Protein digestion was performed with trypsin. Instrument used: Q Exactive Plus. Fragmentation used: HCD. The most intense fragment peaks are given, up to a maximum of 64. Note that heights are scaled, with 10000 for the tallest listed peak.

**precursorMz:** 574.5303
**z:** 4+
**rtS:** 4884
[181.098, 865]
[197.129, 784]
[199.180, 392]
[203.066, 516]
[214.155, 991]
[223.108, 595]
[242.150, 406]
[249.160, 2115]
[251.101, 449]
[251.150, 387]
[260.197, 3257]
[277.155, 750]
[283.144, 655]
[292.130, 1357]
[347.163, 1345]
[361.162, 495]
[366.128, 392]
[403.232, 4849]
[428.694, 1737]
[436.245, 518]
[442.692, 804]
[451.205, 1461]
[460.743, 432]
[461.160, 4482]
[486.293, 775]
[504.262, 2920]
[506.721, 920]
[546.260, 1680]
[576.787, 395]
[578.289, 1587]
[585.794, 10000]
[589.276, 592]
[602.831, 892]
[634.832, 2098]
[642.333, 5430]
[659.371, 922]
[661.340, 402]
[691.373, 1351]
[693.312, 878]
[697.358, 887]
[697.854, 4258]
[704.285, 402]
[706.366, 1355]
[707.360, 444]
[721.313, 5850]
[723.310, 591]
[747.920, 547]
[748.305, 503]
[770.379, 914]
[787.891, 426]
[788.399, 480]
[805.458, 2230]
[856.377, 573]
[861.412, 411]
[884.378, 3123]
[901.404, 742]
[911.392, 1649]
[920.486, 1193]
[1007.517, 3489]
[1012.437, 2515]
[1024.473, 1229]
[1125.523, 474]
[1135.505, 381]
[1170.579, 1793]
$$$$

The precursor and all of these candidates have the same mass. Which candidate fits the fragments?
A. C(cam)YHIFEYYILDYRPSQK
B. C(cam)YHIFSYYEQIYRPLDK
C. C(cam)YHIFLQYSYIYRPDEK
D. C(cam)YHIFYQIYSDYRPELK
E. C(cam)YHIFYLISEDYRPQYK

C(cam)YHIFYQIYSDYRPELK (D). Compare the matched b and y ions: 4 for A, 4 for B, 9 for C, 21 for D and 7 for E.

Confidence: firm, 99%
Matched peaks:
203.066	internal-SD
214.155	internal-QI-CO
223.108	internal-YS-CO
242.150	internal-QI
249.160	internal-IY-CO
251.101	internal-YS
251.150	internal-HI
260.197	y2
277.155	internal-IY
292.130	internal-YQ
361.162	b5++
366.128	internal-YSD
403.232	y6++
442.692	b6++
460.743	y7++
461.160	b3
486.293	y4
504.262	y8++
506.721	b7++
576.787	y9-H2O++
585.794	y9++
642.333	y10++
697.358	y11-H2O++
697.854	y11-NH3++
706.366	y11++
721.313	b5
787.891	y12++
788.399	y12++ isotope
805.458	y6
856.377	a6
884.378	b6
920.486	y7
1007.517	y8
1012.437	b7
1125.523	b8
1170.579	y9